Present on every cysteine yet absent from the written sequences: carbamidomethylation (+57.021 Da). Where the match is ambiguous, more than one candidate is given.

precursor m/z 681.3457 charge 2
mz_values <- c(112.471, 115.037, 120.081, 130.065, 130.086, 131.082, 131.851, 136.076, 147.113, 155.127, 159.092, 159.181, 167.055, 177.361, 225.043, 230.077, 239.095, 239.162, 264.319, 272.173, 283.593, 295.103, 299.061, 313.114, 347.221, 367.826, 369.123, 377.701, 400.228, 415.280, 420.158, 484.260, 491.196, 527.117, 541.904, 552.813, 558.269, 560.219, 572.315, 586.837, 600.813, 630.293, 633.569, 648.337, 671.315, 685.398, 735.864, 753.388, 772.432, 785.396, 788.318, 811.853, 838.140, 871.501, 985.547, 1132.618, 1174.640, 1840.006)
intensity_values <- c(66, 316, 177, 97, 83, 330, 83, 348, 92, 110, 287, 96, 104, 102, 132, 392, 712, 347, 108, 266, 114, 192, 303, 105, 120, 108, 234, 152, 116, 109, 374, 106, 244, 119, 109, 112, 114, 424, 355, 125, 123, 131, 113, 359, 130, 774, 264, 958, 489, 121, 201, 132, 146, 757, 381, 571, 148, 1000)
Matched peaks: 155.127 (y1+ +K[Label:13C(6)15N(2)]); 415.280 (y3+ +FL); 772.432 (y6+ +DEI); 871.501 (y7+ +V); 985.547 (y8+ +N); 1132.618 (y9+ +F); 230.077 (b2+ +DN); 120.081 (immonium F)
Proposed sequence: DNFNVDEIFLK[Label:13C(6)15N(2)]
Probability correct: 0.99
Modifications: a heavy SILAC label on K11 | Bonds covered: 6 of 10 | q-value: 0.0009 | Organism: Homo sapiens

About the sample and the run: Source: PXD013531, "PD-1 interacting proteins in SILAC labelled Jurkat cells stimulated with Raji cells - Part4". The sample is from Homo sapiens. Recorded for this sample: strain: Jurkat T cells with heavy-labelled Raji B cells; material: PD-1-OST affinity-purified complexes from cell lysate; extract: Strep-Tactin affinity purification. Protease: trypsin. Instrument of acquisition: Orbitrap Fusion Lumos. Processing: isotope clusters collapsed and converted to charge 1; other peaks left as measured.